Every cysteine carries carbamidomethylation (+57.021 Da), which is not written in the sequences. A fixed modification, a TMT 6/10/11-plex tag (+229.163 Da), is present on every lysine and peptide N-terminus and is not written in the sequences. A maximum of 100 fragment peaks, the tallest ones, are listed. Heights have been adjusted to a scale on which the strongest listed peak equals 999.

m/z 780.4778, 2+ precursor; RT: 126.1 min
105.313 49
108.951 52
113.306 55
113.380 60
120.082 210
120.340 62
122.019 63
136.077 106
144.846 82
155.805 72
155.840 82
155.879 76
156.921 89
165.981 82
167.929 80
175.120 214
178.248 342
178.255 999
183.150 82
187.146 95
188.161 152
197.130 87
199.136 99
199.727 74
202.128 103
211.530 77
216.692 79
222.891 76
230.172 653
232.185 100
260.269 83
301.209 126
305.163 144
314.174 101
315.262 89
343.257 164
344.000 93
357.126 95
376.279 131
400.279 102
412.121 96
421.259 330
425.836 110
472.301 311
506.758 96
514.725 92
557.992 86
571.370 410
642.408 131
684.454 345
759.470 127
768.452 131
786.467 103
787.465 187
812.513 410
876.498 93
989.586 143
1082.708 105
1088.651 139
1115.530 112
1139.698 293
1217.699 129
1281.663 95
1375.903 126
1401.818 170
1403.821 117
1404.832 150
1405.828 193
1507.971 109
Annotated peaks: [(120.08, "immonium F"), (175.12, "y1"), (230.17, "cleaved tag"), (305.16, "y2-NH3"), (314.17, "internal VDV"), (315.26, "a1"), (343.26, "b1"), (421.26, "y3"), (472.30, "b2"), (571.37, "b3"), (684.45, "b4"), (812.51, "b5"), (876.50, "y7"), (989.59, "y8"), (1088.65, "y9"), (1139.70, "b8"), (1217.70, "y10")]
Peptide call: LEVLQIVDVFR
Confidence: 99%
Modifications: only the fixed ones | Precursor error: +8.0 ppm | Intensity explained: 40% | Cleavages seen: 7 of 10 | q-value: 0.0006 | Protein: Acetolactate synthase small subunit (Dhaf_2483, B8FU97) | Species: Desulfitobacterium hafniense | Precursor neutral mass: 1558.941 Da | Stretches of unproven order: I6-D8, V9-F10

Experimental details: The sample analysed here came from Desulfitobacterium hafniense DCB-2. The sample: strain: DCB-2; material: cells; extract: OFF-Gel peptide fraction; fraction: 01. Cleavage enzyme: trypsin. Mass spectrometer Orbitrap Fusion Lumos, fragmentation HCD.